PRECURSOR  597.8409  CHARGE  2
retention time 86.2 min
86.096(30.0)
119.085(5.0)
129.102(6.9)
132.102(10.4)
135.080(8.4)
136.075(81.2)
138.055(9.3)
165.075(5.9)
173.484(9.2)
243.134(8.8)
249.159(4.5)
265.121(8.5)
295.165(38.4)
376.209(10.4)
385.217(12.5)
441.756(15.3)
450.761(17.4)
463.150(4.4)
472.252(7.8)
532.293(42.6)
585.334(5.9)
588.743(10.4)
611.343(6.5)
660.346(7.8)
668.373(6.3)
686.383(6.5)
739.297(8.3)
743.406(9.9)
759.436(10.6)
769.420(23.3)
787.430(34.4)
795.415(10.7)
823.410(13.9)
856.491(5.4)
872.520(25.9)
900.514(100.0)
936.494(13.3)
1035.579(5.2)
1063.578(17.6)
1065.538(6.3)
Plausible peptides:
- RLDSLTTLYL (99%)
Error: +1.4 ppm
Protein: Leucine-rich repeat protein SHOC-2 (SHOC2, Q9UQ13)
Order not shown by the fragments: R1-D3
Explained peaks:
86.096(30.0) (L/I immonium)
119.085(5.0) (unassigned)
129.102(6.9) (unassigned)
132.102(10.4) (y1)
135.080(8.4) (unassigned)
136.075(81.2) (Y immonium)
138.055(9.3) (unassigned)
165.075(5.9) (unassigned)
173.484(9.2) (unassigned)
243.134(8.8) (unassigned)
249.159(4.5) (unassigned)
265.121(8.5) (unassigned)
295.165(38.4) (y2)
376.209(10.4) (unassigned)
385.217(12.5) (b3)
441.756(15.3) (b8-H2O++)
450.761(17.4) (b8++)
463.150(4.4) (unassigned)
472.252(7.8) (b4)
532.293(42.6) (b9++)
585.334(5.9) (b5)
588.743(10.4) (unassigned)
611.343(6.5) (unassigned)
660.346(7.8) (unassigned)
668.373(6.3) (b6-H2O)
686.383(6.5) (b6)
739.297(8.3) (unassigned)
743.406(9.9) (unassigned)
759.436(10.6) (a7)
769.420(23.3) (b7-H2O)
787.430(34.4) (b7)
795.415(10.7) (unassigned)
823.410(13.9) (unassigned)
856.491(5.4) (unassigned)
872.520(25.9) (a8)
900.514(100.0) (b8)
936.494(13.3) (unassigned)
1035.579(5.2) (a9)
1063.578(17.6) (b9)
1065.538(6.3) (unassigned)
Probable second peptide in the scan: RLFENYIEL (2+), giving b5 660.35, b6 823.41, b7 936.49, b8 1065.54

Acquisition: This one is from Homo sapiens. Sample conditions: run type: fraction series; strain: SK-N-MC expressing HLA-A*02:01; material: cells; health: Ewing sarcoma; treatment: interferon gamma; dose: 100 IU/mL; time: 24 h; extract: HLA class I peptides (bb7.2 immunoprecipitation); fraction: 1. Measurement was carried out with no protease digestion. Spectra were recorded on Orbitrap Fusion using HCD fragmentation.